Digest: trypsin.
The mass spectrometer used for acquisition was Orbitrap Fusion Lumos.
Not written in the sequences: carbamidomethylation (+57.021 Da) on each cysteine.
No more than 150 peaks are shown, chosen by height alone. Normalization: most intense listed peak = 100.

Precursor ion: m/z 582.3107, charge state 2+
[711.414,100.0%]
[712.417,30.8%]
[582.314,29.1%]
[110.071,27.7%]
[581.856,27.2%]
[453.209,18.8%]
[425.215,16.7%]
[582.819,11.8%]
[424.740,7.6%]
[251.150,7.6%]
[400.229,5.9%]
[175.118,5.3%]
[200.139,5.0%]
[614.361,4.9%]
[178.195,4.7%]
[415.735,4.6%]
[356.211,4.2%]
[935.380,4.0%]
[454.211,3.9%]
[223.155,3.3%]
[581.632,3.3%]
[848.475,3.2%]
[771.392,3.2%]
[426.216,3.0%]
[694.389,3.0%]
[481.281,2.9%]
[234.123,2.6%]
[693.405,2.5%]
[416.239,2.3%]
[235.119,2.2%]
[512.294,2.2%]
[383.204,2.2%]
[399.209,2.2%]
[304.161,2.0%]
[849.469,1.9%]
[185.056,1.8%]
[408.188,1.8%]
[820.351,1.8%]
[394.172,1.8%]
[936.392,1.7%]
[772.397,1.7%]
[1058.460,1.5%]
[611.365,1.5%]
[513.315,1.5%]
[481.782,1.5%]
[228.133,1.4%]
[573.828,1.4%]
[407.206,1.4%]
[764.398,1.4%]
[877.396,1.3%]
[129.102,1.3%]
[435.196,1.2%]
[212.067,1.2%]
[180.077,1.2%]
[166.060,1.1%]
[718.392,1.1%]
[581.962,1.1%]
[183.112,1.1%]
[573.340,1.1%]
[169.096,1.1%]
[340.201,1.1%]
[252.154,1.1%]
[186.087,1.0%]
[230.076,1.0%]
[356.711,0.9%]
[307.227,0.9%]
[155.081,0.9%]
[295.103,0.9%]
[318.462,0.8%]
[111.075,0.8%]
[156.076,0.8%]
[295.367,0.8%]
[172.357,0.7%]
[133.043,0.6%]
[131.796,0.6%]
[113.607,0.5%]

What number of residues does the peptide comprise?
11 residues in total.

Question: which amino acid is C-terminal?
R, arginine.

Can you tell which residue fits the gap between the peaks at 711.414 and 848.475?
The match is histidine (H): gap 137.061, residue mass 137.059.

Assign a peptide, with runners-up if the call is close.
SDLHPTLPAGR
Reliability: almost certain

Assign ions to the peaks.
H immonium = 110.071, H immonium+i = 111.075, internal PA = 169.096, y1 = 175.118, b2-18 = 185.056, internal LH-28 = 223.155, internal HP = 235.119, internal LH = 251.150, internal LH+i = 252.154, y7^2 = 356.211, y7^2+i = 356.711, y4-17 = 383.204, y4 = 400.229, y8-18^2 = 415.735, y8-18^2+i = 416.239, y8^2 = 424.740, a4 = 425.215, a4+i = 426.216, b4-18 = 435.196, b4 = 453.209, b4+i = 454.211, y9^2 = 481.281, y9^2+i = 481.782, y5 = 513.315, precursor^2 = 582.314, precursor^2+i = 582.819, y6 = 614.361, y7-18 = 693.405, y7-17 = 694.389, y7 = 711.414, y7+i = 712.417, b7 = 764.398, y8 = 848.475
Looks chimeric with: DNNGGCEQVCVLSHR/3 at m/z 582.25, with b2 = 230.076, y3 = 399.209, y4 = 512.294, y5 = 611.365, y6 = 771.392